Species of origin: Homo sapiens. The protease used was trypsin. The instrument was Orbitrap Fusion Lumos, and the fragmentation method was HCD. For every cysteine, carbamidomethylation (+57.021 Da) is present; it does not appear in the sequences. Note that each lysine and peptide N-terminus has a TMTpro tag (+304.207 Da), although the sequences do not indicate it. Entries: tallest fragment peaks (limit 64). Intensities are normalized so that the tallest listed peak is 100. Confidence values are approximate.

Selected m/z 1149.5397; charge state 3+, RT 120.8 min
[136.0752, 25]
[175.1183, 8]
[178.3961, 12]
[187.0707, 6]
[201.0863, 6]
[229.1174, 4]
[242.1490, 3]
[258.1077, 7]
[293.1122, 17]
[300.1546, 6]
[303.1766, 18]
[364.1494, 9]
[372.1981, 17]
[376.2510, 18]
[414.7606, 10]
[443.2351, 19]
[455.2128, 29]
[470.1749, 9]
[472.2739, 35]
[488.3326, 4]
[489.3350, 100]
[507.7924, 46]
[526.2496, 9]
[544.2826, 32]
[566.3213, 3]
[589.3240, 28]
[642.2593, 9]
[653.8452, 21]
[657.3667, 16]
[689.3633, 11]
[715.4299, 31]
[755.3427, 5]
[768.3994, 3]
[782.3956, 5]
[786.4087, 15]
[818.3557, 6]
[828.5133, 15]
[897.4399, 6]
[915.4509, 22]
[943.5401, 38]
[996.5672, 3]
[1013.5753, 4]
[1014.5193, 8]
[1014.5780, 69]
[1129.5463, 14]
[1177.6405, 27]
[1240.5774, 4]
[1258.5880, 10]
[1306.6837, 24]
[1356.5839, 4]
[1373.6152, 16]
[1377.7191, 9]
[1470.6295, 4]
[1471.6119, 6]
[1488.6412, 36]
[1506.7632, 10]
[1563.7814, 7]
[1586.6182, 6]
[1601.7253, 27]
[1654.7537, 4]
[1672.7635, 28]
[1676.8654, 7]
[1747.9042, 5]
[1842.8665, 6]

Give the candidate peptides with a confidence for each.
AIPELDAYEAEGLALDDEDVEELTAS[Phospho]QR 99%

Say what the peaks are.
136.0752: imm(Y)
175.1183: y1
187.0707: internal DA
201.0863: internal EA
229.1174: internal LD
242.1490: internal GLA
258.1077: internal AEG
293.1122: internal YE
300.1546: internal LDA
303.1766: y2
364.1494: internal AYE
372.1981: y3-H3PO4
376.2510: b1
443.2351: y4-H3PO4
455.2128: internal PELD
470.1749: y3
489.3350: b2
526.2496: internal PELDA
544.2826: y5-H3PO4
642.2593: y5
657.3667: y6-H3PO4
715.4299: b4
755.3427: y6
786.4087: y7-H3PO4
828.5133: b5
915.4509: y8-H3PO4
943.5401: b6
996.5672: b7-H2O
1014.5193: y9-H3PO4
1014.5780: b7
1129.5463: y10-H3PO4
1177.6405: b8
1258.5880: y11-H3PO4
1306.6837: b9
1373.6152: y12-H3PO4
1377.7191: b10
1470.6295: y26-H2O 2+
1488.6412: y13-H3PO4
1506.7632: b11
1563.7814: b12
1586.6182: y13
1601.7253: y14-H3PO4
1672.7635: y15-H3PO4
1676.8654: b13
1747.9042: b14
1842.8665: y17-H3PO4

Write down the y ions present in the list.
y1, y2, y3, y5, y6 and y13.

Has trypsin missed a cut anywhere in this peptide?
The peptide contains none.

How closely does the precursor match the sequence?
The expected m/z is 1149.5402, making the error -0.4 ppm.